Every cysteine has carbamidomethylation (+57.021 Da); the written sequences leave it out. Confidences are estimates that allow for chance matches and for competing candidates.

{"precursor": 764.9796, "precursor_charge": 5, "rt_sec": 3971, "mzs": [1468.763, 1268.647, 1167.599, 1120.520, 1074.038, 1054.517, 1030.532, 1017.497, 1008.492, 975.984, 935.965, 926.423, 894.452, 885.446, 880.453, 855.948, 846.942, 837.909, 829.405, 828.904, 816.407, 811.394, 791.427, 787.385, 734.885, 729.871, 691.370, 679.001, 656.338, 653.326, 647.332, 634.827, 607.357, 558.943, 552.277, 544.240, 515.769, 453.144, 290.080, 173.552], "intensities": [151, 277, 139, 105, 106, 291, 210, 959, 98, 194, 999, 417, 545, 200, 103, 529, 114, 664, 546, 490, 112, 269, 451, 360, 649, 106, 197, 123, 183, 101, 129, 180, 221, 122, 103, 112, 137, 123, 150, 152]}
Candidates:
1. VKLEHPPDNPPSFDTLYCEISITLKDGTTFTER 99%
Mods: only the fixed ones; Molecular formula: C170H262N42O56S; Monoisotopic mass: 3819.8666 Da; Error: -1.3 ppm; Share of listed intensity explained: 94%; Cleavages seen: 19 of 32; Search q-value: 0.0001; Source protein: Cis-aconitate decarboxylase (Acod1, P54987); Protein positions: 370-402; Protein's organism: Mus musculus; Neutral mass: 3819.862 Da; Stretches of unproven order: V1-H5, P6-N9, P10-S12, G27-T28, F30-R33
Annotated peaks:
| m/z | ion |
|---|---|
| 552.277 | y4 |
| 653.326 | y5 |
| 811.394 | y7 |
| 926.423 | y8 |
| 1054.517 | y9 |
| 1167.599 | y10 |
| 1268.647 | y11 |
| 634.827 | y11++ |
| 691.370 | y12++ |
| 1468.763 | y13 |
| 734.885 | y13++ |
| 791.427 | y14++ |
| 855.948 | y15++ |
| 935.965 | y16++ |
| 1017.497 | y17++ |
| 1074.038 | y18++ |
| 607.357 | b5 |
| 1030.532 | b9 |
| 515.769 | b9++ |
| 656.338 | b12++ |
| 729.871 | b13++ |
| 787.385 | b14++ |
| 837.909 | b15++ |
| 558.943 | b15+++ |
| 894.452 | b16++ |
| 975.984 | b17++ |
| 1120.520 | b19++ |
| 846.942 | y15-H2O++ |
| 1008.492 | y17-H2O++ |
| 647.332 | b12-H2O++ |
| 828.904 | b15-H2O++ |
| 290.080 | int CE |
| 453.144 | int YCE |
| 544.240 | int PPSFD |
| 829.405 | b15-H2O++ isotope |

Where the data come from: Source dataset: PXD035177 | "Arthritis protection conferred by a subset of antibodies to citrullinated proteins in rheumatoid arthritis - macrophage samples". Material from Mus musculus was analysed. Recorded for this sample: material: macrophage protein extract; treatment: LPS stimulation overnight; dose: 500 ng/ml LPS; extract: immunoprecipitation with biotinylated monoclonal antibody. The digest was prepared with trypsin. Instrument = Orbitrap Fusion Lumos; fragmentation = HCD.